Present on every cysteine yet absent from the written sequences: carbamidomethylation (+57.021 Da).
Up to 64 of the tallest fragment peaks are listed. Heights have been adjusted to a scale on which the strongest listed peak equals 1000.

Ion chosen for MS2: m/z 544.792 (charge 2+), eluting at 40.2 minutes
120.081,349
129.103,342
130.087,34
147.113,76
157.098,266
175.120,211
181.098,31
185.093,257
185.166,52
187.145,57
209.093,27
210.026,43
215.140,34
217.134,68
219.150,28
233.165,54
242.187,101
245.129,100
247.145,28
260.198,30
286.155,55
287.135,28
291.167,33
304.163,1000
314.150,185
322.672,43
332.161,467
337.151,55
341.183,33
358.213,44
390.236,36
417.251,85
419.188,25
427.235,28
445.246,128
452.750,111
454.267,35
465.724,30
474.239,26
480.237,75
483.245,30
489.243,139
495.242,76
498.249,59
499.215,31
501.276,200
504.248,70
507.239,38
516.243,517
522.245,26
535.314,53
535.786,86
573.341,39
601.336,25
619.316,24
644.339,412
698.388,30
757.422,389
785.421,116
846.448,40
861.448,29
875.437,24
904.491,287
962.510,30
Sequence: SPFLKPDER
Confidence: 99%
Alternative assignments: none found
Modified residues: none | Molecular formula: C49H77N13O15 | Taxon: Homo sapiens | Precursor neutral mass: 1087.569 Da | Order taken from the database: none
Annotated peaks: y1 (175.12) | y2 (304.16) | y3 (419.19) | y4 (516.24) | y5 (644.34) | y5++ (322.67) | y6 (757.42) | y7 (904.49) | y7++ (452.75) | y8++ (501.28) | b2 (185.09) | b3 (332.16) | b4 (445.25) | b5 (573.34) | b7 (785.42) | y2-H2O (286.16) | y2-NH3 (287.14) | y4-NH3 (499.22) | b3-H2O (314.15) | b4-H2O (427.24) | a2 (157.10) | a4 (417.25) | p-H2O++ (535.79) | internal PF-CO (217.13) | internal LK (242.19) | internal PF (245.13) | internal KPD (341.18) | internal PFL (358.21) | internal LKPD (454.27) | internal PFLKPD (698.39) | Imm-F (120.08)

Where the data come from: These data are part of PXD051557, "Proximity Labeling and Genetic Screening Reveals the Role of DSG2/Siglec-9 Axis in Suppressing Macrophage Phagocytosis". Sample species: Homo sapiens. Experimental condition: strain: A375 melanoma cell line; material: cells; extract: streptavidin enrichment of biotinylated proteins. Proteins were subjected to digestion with trypsin. Fragmentation was carried out by HCD, with Q Exactive as the instrument.